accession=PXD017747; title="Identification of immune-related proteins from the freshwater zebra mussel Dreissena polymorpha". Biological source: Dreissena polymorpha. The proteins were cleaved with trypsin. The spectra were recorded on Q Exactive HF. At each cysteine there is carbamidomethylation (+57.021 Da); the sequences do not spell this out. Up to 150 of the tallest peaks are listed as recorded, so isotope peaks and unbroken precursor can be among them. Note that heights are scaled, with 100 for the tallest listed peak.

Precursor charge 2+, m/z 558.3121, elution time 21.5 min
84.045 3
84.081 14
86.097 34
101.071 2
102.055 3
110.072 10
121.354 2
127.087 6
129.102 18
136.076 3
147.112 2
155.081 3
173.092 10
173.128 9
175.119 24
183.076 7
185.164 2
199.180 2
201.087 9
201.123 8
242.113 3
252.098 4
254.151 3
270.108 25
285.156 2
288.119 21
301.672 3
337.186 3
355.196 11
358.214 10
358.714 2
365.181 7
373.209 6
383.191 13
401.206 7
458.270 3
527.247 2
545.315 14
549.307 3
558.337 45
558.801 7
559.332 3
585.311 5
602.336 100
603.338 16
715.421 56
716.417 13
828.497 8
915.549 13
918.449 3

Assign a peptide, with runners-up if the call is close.
EASLLGGGQKR, probability 99%

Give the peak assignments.
84.045 Imm-E-H2O, 84.081 Imm-K-NH3, 86.097 Imm-L/I, 101.071 Imm-Q, 102.055 a1, 173.092 a2, 173.128 internal SL-CO, 175.119 y1, 183.076 b2-H2O, 201.087 b2, 201.123 internal SL, 270.108 b3-H2O, 285.156 internal LGGG, 288.119 b3, 301.672 y6^2+, 358.214 y7^2+, 358.714 y7^2+ M+1, 373.209 a4, 383.191 b4-H2O, 401.206 b4, 458.270 y9^2+, 545.315 y5, 549.307 p-H2O^2+, 585.311 y6-NH3, 602.336 y6, 603.338 y6 M+1, 715.421 y7, 828.497 y8